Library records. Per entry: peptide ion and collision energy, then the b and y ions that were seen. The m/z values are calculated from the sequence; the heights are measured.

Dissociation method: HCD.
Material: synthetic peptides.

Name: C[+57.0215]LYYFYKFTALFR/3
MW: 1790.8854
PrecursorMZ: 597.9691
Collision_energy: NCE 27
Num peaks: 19
175.119 6 y1
274.122 23 b2
322.187 2 y2
435.271 6 y3
437.185 12 b3
441.763 7 y7^2+
506.309 11 y4
523.295 8 y8^2+
596.829 23 y9^2+
600.249 2 b4
607.356 21 y5
678.361 39 y10^2+
754.425 32 y6
759.893 100 y11^2+
816.435 10 y12^2+
882.520 7 y7
910.380 3 b6
1045.583 8 y8
1192.651 3 y9

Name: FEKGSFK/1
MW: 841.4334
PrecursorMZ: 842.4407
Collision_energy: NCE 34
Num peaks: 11
147.113 17 y1
277.118 11 b2
294.181 17 y2
381.213 26 y3
405.213 5 b3
438.235 100 y4
462.235 23 b4
549.267 29 b5
566.330 80 y5
695.372 13 y6
696.335 18 b6

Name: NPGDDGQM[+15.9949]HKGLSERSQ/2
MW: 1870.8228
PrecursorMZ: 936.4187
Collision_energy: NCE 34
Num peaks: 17
212.103 12 b2
384.151 4 b4
390.210 11 y3
499.178 7 b5
519.252 8 y4
606.284 32 y5
684.258 5 b7
687.333 21 y12^2+
719.368 13 y6
744.847 14 y13^2+
776.390 100 y7
802.360 9 y14^2+
830.871 18 y15^2+
879.397 40 y16^2+
1041.544 36 y9
1188.579 7 y10
1373.659 6 y12

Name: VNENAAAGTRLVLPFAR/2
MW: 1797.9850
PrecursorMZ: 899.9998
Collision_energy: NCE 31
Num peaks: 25
175.119 100 y1
214.119 18 b2
246.156 7 y2
343.161 10 b3
457.204 6 b4
490.277 44 y4
492.746 6 b10^2+
528.241 14 b5
549.289 20 b11^2+
565.346 9 y10^2+
599.278 6 b6
603.361 24 y5
636.383 11 y12^2+
671.901 9 y13^2+
702.430 13 y6
728.923 63 y14^2+
793.444 15 y15^2+
815.514 15 y7
850.466 8 y16^2+
984.486 13 b10
1097.570 7 b11
1196.638 26 b12
1309.722 52 b13
1553.844 6 b15
1624.881 25 b16